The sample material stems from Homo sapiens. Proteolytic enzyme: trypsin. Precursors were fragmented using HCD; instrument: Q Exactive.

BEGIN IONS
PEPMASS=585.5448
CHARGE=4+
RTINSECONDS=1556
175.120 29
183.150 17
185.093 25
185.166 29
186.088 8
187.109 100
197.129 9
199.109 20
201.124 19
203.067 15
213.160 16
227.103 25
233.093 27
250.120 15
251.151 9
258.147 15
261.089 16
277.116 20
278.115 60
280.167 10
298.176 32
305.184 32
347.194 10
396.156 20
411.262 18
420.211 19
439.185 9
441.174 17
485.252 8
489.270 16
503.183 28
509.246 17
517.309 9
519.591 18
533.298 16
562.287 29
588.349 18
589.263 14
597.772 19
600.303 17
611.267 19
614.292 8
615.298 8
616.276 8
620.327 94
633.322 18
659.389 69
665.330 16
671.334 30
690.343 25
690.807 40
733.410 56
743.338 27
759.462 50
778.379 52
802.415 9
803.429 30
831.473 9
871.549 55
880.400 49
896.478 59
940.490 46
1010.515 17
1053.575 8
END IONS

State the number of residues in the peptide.
21 residues.

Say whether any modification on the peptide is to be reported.
Yes (oxidation on M11).

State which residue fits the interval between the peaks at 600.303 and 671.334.
The step is 71.031; alanine (A) has residue mass 71.037 and matches it.

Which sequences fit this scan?
LVSDGQALPEM[+15.9949]EIHLQTNAEK
How sure: 0.99

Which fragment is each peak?
y3 +AEK (347.194), y5 +TN (562.287), y6 +Q (690.343), y7 +L (803.429), y8 +H (940.490), y9 +I (1053.575), y11^2 +M[+15.9949]E (665.330), y13^2 +PE (778.379), b2 +LV (213.160), b6 (600.303), b7 +A (671.334), b10 +LPE (1010.515), y2-H2O (258.147), a2 (185.166), int PEM[+15.9949]E (503.183)